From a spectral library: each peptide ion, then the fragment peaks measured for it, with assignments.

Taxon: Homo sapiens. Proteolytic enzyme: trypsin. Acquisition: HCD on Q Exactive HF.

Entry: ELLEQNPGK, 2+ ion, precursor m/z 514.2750
100.076 / 120
101.071 / 221 = imm(Q)
102.055 / 242 = a1
104.053 / 147
110.072 / 431
112.088 / 101
116.070 / 106
120.081 / 912
129.066 / 165
129.102 / 999 = y1-H2O
130.086 / 300 = y1-NH3
136.076 / 986
143.118 / 110
145.097 / 247
147.113 / 394 = y1
155.082 / 515
156.077 / 114
157.097 / 156
165.102 / 162
166.061 / 154
169.097 / 124
173.092 / 265
175.119 / 536
181.096 / 113
185.092 / 199
197.129 / 213
204.135 / 162 = y2
209.092 / 107
213.087 / 142
215.139 / 695 = a2
216.394 / 568
225.123 / 118 = b2-H2O
226.118 / 120
243.134 / 288 = b2
244.165 / 368
249.159 / 250
251.151 / 160
267.107 / 153
272.170 / 116
276.133 / 121
288.203 / 116
301.187 / 476 = y3
303.274 / 204
324.131 / 105
374.211 / 108
383.218 / 316
415.232 / 116 = y4
437.215 / 113
446.224 / 245
498.242 / 139
526.262 / 149 = y5-NH3
526.341 / 115
543.289 / 235 = y5
565.276 / 131
611.357 / 153
650.363 / 120
654.322 / 106 = y6-H2O
672.330 / 382 = y6
782.344 / 128
783.343 / 205
785.413 / 289 = y7
842.475 / 148
854.370 / 106
929.508 / 192
Confidence in the match: secure

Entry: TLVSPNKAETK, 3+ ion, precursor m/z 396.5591
101.071 / 78
102.055 / 89 = imm(E)
104.053 / 133
110.071 / 101
120.081 / 999
129.066 / 44
129.102 / 395 = y1-H2O
130.087 / 176 = y1-NH3
131.082 / 45
136.076 / 121
143.118 / 45
147.044 / 52
147.113 / 219 = y1
154.050 / 44
159.077 / 107
159.113 / 162
165.102 / 147
170.092 / 118
171.076 / 40
172.115 / 71
173.129 / 84
175.119 / 229
183.113 / 54
185.165 / 50
186.124 / 42
187.107 / 85
187.144 / 610 = a2
189.087 / 132
197.128 / 136 = b2-H2O
201.123 / 320
204.134 / 144
215.139 / 164 = b2
217.082 / 59
217.137 / 210
217.459 / 77
218.096 / 82
229.119 / 47
234.145 / 60
248.160 / 103 = y2
267.109 / 81
276.065 / 41
340.689 / 48
367.199 / 114
378.139 / 46
387.203 / 51
394.219 / 214 = y7^2
399.210 / 81
420.201 / 54
432.221 / 50
437.735 / 144 = y8^2
482.223 / 78
484.235 / 84
546.277 / 197
547.247 / 198
549.244 / 110
563.301 / 110
577.271 / 213
643.259 / 87
644.256 / 261
660.334 / 49
687.302 / 50
690.379 / 74 = y6
787.432 / 119 = y7
874.458 / 43 = y8
Confidence in the match: secure

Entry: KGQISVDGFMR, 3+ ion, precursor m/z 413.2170
101.071 / 61 = imm(Q)
102.055 / 53
104.053 / 137 = imm(M)
110.072 / 244
120.065 / 52
120.081 / 708 = imm(F)
129.102 / 230
130.086 / 102
136.076 / 173
141.102 / 63
147.112 / 125
153.102 / 58
158.093 / 115 = y1-NH3
159.113 / 206 = int(SV-CO)
169.098 / 62 = b2-NH3
171.112 / 82
173.056 / 53 = int(DG)
173.092 / 80
174.070 / 52
175.119 / 508 = y1
177.102 / 146 = int(GF-CO)
186.088 / 84 = int(GQ)
187.107 / 129 = int(SV)
191.626 / 100
197.129 / 55
200.139 / 364
201.123 / 92 = int(IS)
205.098 / 83 = int(GF)
212.140 / 52
215.103 / 84 = int(VD)
216.316 / 242
248.648 / 253 = b5-H2O^2
249.140 / 103 = b5-NH3^2
257.652 / 122 = b5^2
274.119 / 73
288.203 / 68
289.132 / 192 = y2-NH3
297.155 / 125 = b3-NH3
299.170 / 65 = int(GQI)
302.138 / 50
303.294 / 67
306.159 / 527 = y2
314.181 / 233 = b3
320.124 / 119 = int(DGF)
366.177 / 110
383.203 / 209
399.272 / 109 = a4
401.213 / 79
410.241 / 91 = b4-NH3
427.266 / 371 = b4
453.227 / 185 = y3
468.293 / 50
479.261 / 77
486.305 / 99 = a5
496.287 / 322 = b5-H2O
499.268 / 53
510.249 / 991 = y4
514.298 / 399 = b5
522.301 / 52
607.265 / 219 = y5-H2O
613.367 / 66 = b6
625.276 / 999 = y5
706.335 / 113 = y6-H2O
724.348 / 170 = y6
Confidence in the match: secure